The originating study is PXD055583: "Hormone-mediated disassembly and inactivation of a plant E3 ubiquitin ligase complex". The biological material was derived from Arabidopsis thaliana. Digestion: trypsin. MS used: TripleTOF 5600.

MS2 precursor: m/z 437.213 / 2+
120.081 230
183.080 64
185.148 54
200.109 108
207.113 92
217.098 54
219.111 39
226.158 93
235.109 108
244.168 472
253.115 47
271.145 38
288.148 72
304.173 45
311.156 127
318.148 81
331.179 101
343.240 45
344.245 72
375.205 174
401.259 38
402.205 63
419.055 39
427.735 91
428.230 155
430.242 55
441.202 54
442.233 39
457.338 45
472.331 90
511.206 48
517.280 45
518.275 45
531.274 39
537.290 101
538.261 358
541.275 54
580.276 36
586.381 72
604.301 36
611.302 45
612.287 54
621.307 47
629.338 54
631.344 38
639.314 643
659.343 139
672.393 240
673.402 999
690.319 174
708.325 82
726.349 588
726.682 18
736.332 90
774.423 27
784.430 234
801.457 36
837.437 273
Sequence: FSTYAER (confidence 95%)
Modifications: none; Calculated mass: 872.4028 Da; Share of listed intensity explained: 35%; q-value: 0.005; Order not shown by the fragments: A5-R7
Fragment ions: 120.081 is imm F | 207.113 is a2 | 217.098 is b2-H2O | 235.109 is b2 | 311.156 is y5-H2O^2 | 318.148 is b3-H2O | 375.205 is y3 | 538.261 is y4 | 621.307 is y5-H2O | 639.314 is y5 | 708.325 is y6-H2O | 726.349 is y6